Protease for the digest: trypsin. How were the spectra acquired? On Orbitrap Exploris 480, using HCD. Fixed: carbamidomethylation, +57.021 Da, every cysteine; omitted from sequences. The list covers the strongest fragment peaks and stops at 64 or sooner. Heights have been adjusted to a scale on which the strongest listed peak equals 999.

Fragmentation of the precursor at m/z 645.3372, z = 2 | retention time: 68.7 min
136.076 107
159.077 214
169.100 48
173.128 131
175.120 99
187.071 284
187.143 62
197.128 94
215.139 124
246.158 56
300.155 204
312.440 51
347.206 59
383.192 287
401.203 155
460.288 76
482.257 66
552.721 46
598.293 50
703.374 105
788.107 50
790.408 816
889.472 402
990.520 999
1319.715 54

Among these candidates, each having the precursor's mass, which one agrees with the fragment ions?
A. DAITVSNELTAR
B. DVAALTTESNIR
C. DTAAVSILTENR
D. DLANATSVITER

(A)

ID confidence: almost certain, 99%
Peak identities:
159.077,a2+
175.120,y1+
187.071,b2+
187.143,int. IT-CO
197.128,int. IT-H2O
215.139,int. IT
246.158,y2+
300.155,b3+
347.206,y3+
383.192,b4-H2O+
401.203,b4+
460.288,y4+
482.257,b5-H2O+
703.374,y6+
790.408,y7+
889.472,y8+
990.520,y9+